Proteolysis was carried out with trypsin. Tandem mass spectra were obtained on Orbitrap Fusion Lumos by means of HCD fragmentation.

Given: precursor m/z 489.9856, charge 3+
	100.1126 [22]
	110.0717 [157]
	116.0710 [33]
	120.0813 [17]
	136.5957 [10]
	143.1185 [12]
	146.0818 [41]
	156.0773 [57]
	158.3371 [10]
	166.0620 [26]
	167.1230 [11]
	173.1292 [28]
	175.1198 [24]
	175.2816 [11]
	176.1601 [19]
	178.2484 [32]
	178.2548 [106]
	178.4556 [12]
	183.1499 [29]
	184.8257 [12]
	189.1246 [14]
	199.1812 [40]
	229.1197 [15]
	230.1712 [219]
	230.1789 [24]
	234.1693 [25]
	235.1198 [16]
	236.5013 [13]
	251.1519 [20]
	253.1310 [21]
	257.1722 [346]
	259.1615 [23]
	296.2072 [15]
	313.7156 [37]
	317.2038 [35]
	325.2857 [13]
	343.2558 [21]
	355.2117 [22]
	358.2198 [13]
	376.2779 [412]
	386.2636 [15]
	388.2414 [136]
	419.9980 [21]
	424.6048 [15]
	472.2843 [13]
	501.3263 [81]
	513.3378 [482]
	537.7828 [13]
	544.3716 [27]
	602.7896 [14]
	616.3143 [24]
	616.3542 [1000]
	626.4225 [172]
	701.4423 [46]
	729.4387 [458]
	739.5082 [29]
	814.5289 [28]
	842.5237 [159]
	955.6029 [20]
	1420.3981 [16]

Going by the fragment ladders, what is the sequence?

In neutral form, the 3+ precursor at m/z 489.9856 has a mass of 1466.935 Da.

The y ions, taken from the C-terminus, build up from water plus a proton (19.018):
y1 376.2779: +357.2601 = K(+229.16)
y2 513.3378: +137.0599 = H
y3 626.4225: +113.0847 = L/I
y4 739.5082: +113.0857 = L/I
Difference between MH+ and the last y ion: 728.43 = residues left unassigned

The b ladder begins at 1.007 (a proton) and is read from the N-terminus:
b1 317.2038: +316.1965 = S with the terminal +229.16
b2 388.2414: +71.0376 = A
b3 501.3263: +113.0849 = L/I
b4 616.3542: +115.0279 = D
b5 729.4387: +113.0845 = L/I
b6 842.5237: +113.0850 = L/I
b7 955.6029: +113.0792 = L/I
The whole peptide (MH+ - H2O) lies 494.33 above the last b ion, matching tentatively H + K(+229.16), order unknown

It matches [+229.1629]-SAIDLIIHK[+229.1629], which is 1466.923 Da by calculation. Note that the steps do not separate L from I.

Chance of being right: 99%
Peak identities:
110.07  imm. H
229.12  internal ID
230.17  cleaved tag
251.15  internal IH
257.17  y2(2+)
313.72  y3(2+)
317.20  b1
376.28  y1
388.24  b2
501.33  b3
513.34  y2
616.35  b4
626.42  y3
701.44  a5
729.44  b5
739.51  y4
814.53  a6
842.52  b6
955.60  b7